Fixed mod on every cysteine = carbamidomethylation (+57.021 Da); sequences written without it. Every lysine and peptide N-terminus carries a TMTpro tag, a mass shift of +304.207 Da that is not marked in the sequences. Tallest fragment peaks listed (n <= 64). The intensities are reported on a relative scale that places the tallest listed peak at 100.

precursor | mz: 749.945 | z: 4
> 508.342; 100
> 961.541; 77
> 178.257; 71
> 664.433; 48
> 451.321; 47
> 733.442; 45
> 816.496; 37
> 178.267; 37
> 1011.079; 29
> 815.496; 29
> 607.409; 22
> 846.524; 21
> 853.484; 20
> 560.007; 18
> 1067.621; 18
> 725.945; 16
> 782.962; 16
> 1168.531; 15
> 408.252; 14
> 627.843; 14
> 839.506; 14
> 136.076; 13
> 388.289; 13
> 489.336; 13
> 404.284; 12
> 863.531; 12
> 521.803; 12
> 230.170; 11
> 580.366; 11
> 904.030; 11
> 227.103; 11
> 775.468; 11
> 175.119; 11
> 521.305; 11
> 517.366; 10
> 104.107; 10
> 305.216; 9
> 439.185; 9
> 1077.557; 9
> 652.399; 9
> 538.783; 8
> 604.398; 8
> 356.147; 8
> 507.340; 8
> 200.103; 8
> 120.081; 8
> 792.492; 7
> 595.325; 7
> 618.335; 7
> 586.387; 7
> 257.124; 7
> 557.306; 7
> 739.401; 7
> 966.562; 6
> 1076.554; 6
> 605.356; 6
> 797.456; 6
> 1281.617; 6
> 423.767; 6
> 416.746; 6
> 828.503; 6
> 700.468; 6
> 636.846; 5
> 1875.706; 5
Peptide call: VISELN(+0.98)GKNIEDVIAQGVGK
Certainty: likely, 75%
Could also be: VISELNGKN(+0.98)IEDVIAQGVGK [long shot, 10%]
The site of the modification is ambiguous.
Fragment annotation under the best match: 451.321 [y1], 508.342 [y2], 607.409 [y3], 664.433 [y4], 792.492 [y5], 863.531 [y6], 404.284 [b1], 517.366 [b2], 604.398 [b3], 733.442 [b4], 846.524 [b5], 961.541 [b6], 725.945 [b8²⁺], 782.962 [b9²⁺], 839.506 [b10²⁺], 904.030 [b11²⁺], 1011.079 [b13²⁺], 1067.621 [b14²⁺], 775.468 [y5-NH3], 586.387 [b3-H2O], 828.503 [b5-H2O], 200.103 [int(AQ)], 257.124 [int(AQG)], 605.356 [int(N(+0.98)GK)], 305.216 [tag ion]

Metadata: Taxon: Mus musculus. Sample conditions: material: heart. The protein sample was treated with trypsin for digestion. Which instrument and fragmentation? Orbitrap Fusion Lumos and HCD.